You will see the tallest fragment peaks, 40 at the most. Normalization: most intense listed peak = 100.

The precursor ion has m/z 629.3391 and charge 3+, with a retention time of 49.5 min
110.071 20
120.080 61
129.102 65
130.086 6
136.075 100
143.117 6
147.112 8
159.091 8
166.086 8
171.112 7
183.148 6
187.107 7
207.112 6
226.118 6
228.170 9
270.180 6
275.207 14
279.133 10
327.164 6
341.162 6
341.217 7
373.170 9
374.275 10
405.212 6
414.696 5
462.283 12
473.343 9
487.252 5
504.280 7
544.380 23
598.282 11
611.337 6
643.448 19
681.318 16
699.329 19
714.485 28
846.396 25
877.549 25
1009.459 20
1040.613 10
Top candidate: KEDPQTFYYAVAVVKK
Confidence: secure, 99%
Modified residues: none | Formula: C89H136N20O25 | Calculated mass: 1884.9985 Da | From protein: Serotransferrin (TF, P02787) | Location: 107-122 | Measured neutral mass: 1884.995 Da | Stretches of unproven order: K1-D3, P4-Q5
Peak identities:
imm(F) 120.080
y1-18 129.102
y1-17 130.086
imm(Y) 136.075
AV-28 internal 143.117
y1 147.112
AV internal 171.112
PQ internal 226.118
VK internal 228.170
VAV internal 270.180
y2 275.207
PQT internal 327.164
b6-18(2+) 341.162
AVAV internal 341.217
b3 373.170
y3 374.275
YAVA internal 405.212
b7-18(2+) 414.696
y4 473.343
y5 544.380
b5 598.282
y6 643.448
b6-18 681.318
b6 699.329
y7 714.485
b7 846.396
y8 877.549
b8 1009.459
y9 1040.613

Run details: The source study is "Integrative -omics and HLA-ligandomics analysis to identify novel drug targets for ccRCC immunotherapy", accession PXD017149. The sample comes from Homo sapiens. The peptides were not produced by a protease digestion step. Spectra were acquired by HCD fragmentation; the instrument was LTQ Orbitrap.